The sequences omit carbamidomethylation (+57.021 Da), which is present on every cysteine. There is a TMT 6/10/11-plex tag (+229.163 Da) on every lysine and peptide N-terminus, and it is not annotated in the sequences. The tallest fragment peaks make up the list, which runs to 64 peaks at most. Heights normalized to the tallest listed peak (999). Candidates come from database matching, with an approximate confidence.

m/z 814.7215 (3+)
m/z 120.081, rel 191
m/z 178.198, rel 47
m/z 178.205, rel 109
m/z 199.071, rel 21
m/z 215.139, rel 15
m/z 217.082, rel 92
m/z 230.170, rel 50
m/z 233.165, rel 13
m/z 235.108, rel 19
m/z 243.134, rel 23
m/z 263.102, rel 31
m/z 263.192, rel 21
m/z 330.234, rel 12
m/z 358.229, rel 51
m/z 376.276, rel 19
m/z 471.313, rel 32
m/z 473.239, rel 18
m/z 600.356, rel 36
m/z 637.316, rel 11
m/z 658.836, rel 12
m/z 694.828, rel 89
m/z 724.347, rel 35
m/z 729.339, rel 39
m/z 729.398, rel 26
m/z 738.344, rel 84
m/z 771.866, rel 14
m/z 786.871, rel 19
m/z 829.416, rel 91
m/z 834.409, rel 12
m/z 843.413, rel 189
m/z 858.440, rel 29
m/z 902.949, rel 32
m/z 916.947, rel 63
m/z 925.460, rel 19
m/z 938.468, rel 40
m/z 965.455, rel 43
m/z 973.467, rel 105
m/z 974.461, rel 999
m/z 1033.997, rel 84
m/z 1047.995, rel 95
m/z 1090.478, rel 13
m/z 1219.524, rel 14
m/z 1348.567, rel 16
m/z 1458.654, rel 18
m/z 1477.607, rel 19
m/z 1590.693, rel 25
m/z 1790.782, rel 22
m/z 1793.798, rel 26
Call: QLEEEDGSRDSPLFDFIES, probability 0.99
Molecular formula: C103[13C]4H161N24[15N]O40 | Calculated mass: 2441.1437 Da | Share of listed intensity explained: 78% | Backbone bonds with an ion: 14 of 18 | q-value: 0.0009 | Source protein: Coatomer subunit gamma-1 (Copg1, Q9QZE5) | Species: Mus musculus | Observed mass: 2441.143 Da | Cleavage: one end was not made by the enzyme | Stretches of unproven order: G7-R9, I17-S19
Matched peaks:
m/z 120.081, rel 191, label imm. F
m/z 178.198, rel 47, label ?
m/z 178.205, rel 109, label ?
m/z 199.071, rel 21, label ?
m/z 215.139, rel 15, label internal LE-28
m/z 217.082, rel 92, label y2-18
m/z 230.170, rel 50, label cleaved tag
m/z 233.165, rel 13, label ?
m/z 235.108, rel 19, label internal FD-28
m/z 243.134, rel 23, label internal LE
m/z 263.102, rel 31, label internal FD
m/z 263.192, rel 21, label ?
m/z 330.234, rel 12, label a1
m/z 358.229, rel 51, label b1
m/z 376.276, rel 19, label ?
m/z 471.313, rel 32, label b2
m/z 473.239, rel 18, label internal PLFD
m/z 600.356, rel 36, label b3
m/z 637.316, rel 11, label b9(2+)
m/z 658.836, rel 12, label ?
m/z 694.828, rel 89, label b10(2+)
m/z 724.347, rel 35, label ?
m/z 729.339, rel 39, label b11-18(2+)
m/z 729.398, rel 26, label b4
m/z 738.344, rel 84, label b11(2+)
m/z 771.866, rel 14, label ?
m/z 786.871, rel 19, label b12(2+)
m/z 829.416, rel 91, label ?
m/z 834.409, rel 12, label b13-18(2+)
m/z 843.413, rel 189, label b13(2+)
m/z 858.440, rel 29, label b5
m/z 902.949, rel 32, label ?
m/z 916.947, rel 63, label b14(2+)
m/z 925.460, rel 19, label ?
m/z 938.468, rel 40, label ?
m/z 965.455, rel 43, label b15-18(2+)
m/z 973.467, rel 105, label b6
m/z 974.461, rel 999, label b15(2+)
m/z 1033.997, rel 84, label ?
m/z 1047.995, rel 95, label b16(2+)
m/z 1090.478, rel 13, label ?
m/z 1219.524, rel 14, label ?
m/z 1348.567, rel 16, label ?
m/z 1458.654, rel 18, label b11-17
m/z 1477.607, rel 19, label ?
m/z 1590.693, rel 25, label ?
m/z 1790.782, rel 22, label ?
m/z 1793.798, rel 26, label ?

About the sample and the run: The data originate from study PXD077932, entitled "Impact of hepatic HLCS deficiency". The analysed material came from Mus musculus. Sample details: run type: fraction series; material: liver; genotype: Hlcs floxed; time: 24 h fasted; tmt mix: eGFP-injected control and iCre-injected Hlcs liver knockout; fraction: 23. The peptides result from digestion with trypsin. Mass spectrometer: Orbitrap Fusion Lumos. Fragmentation method: HCD.